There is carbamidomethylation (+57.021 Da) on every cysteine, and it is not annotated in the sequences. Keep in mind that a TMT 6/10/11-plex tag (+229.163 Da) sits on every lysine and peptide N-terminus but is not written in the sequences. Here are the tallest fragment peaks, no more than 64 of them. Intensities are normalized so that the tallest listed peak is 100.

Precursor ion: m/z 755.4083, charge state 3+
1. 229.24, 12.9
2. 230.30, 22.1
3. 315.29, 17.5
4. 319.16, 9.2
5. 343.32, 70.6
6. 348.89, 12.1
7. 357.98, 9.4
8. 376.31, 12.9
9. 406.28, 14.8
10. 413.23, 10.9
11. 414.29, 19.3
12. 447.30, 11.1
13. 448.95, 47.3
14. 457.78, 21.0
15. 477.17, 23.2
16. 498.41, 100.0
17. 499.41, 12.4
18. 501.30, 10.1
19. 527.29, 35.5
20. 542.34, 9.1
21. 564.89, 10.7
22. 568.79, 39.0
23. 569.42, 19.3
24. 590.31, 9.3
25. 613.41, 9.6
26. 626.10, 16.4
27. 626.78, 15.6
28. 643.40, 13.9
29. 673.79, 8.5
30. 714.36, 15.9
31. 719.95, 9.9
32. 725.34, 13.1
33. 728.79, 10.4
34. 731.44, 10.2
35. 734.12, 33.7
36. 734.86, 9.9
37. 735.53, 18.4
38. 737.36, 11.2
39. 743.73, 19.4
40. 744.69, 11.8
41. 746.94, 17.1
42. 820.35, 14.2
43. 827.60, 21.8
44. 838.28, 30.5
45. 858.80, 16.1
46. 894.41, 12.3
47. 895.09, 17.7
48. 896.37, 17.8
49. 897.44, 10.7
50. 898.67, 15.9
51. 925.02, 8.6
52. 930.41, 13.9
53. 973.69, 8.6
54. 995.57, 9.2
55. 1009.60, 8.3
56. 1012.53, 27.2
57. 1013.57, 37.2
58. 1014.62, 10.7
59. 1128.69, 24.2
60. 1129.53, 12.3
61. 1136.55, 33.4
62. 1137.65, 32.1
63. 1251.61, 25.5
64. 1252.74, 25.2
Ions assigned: 319.16 y3, 406.28 y4, 477.17 y5, 590.31 y6, 1136.55 y11, 568.79 y11++, 1251.61 y12, 626.78 y12++, 542.34 b4, 643.40 b5, 714.36 b6, 827.60 b7, 1013.57 b9, 1128.69 b10, 564.89 b10++, 613.41 b11++, 838.28 b15++, 894.41 b16++, 973.69 b18++, 995.57 b9-H2O, 1014.62 b9 isotope, 1129.53 b10 isotope, 1252.74 y12 isotope
Sequence: GAAITALSVDPTGQYIASGSR (secure)
Mods: only the fixed ones
Calculated monoisotopic mass: 2263.2011 Da
Intensity explained: 34%
Bonds covered: 11 of 20
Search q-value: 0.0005
Protein match: Ribosome biogenesis protein BOP1 (PAPYR_6258, A0ABQ8UIA5)
Species: Paratrimastix pyriformis

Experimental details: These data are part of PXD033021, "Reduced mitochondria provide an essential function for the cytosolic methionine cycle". Organism: Paratrimastix pyriformis. Recorded for this sample: material: cells; tmt channels: differential centrifugation subcellular fractions (LOPIT). Cleaved with trypsin. Fragmentation: CID; instrument: Orbitrap Fusion. The fragment scans are low resolution (about ±0.5 m/z).